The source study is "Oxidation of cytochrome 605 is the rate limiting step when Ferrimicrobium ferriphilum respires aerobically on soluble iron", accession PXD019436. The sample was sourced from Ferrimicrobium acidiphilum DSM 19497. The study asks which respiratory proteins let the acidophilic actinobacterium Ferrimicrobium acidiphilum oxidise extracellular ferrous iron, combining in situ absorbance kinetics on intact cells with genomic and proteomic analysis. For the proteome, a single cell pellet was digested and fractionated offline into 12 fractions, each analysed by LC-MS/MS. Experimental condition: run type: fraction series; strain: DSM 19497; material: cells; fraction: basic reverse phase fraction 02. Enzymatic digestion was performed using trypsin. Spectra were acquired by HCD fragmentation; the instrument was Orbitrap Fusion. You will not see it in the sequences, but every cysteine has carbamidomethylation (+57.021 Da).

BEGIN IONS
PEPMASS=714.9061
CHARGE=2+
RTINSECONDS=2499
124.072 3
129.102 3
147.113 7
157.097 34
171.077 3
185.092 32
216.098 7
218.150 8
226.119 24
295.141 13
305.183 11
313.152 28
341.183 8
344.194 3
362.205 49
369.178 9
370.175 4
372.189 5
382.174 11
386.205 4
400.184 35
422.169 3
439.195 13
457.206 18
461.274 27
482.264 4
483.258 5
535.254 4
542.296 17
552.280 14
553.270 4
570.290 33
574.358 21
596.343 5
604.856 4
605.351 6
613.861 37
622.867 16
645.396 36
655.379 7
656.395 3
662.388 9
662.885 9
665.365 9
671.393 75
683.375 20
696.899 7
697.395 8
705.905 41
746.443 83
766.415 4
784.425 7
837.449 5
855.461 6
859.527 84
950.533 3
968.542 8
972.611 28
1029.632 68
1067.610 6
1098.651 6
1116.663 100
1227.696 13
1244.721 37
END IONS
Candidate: SPQSGLLTALVGSAK
Certainty: 0.99
Lower-ranked matches: none
Chemical formula: C62H109N17O21
Monoisotopic mass: 1427.7984 Da
Matched intensity: 95%
Bond coverage: 14 of 14
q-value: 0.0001
Peak annotations: y12+ 1116.663 | y9+ 859.527 | y8+ 746.443 | y14++ 671.393 | y11+ 1029.632 | y4+ 362.205 | prec-H2O++ 705.905 | y13-H2O++ 613.861 | y13+ 1244.721 | y7+ 645.396 | b4+ 400.184 | a2+ 157.097 | b6+ 570.290 | b2+ 185.092 | y10+ 972.611 | b3+ 313.152 | y5+ 461.274 | PQ internal 226.119 | y6+ 574.358 | b7+ 683.375 | b5+ 457.206 | a6+ 542.296 | y13++ 622.867 | b6-H2O+ 552.280 | b5-H2O+ 439.195 | b3-H2O+ 295.141 | y13-NH3+ 1227.696 | y3+ 305.183 | b4-H2O+ 382.174 | y14-NH3++ 662.885 | b7-H2O+ 665.365 | y14-H2O++ 662.388 | y2+ 218.150 | b10+ 968.542 | QS internal 216.098 | y1+ 147.113 | a7+ 655.379 | b8+ 784.425 | b11+ 1067.610 | b9+ 855.461 | y12-H2O+ 1098.651 | PQSGLL internal 596.343 | a4+ 372.189 | PQSGL internal 483.258 | b9-H2O+ 837.449 | b8-H2O+ 766.415 | QSGL internal 386.205 | PQSG internal 370.175 | y1-H2O+ 129.102 | y4-H2O+ 344.194 | b10-H2O+ 950.533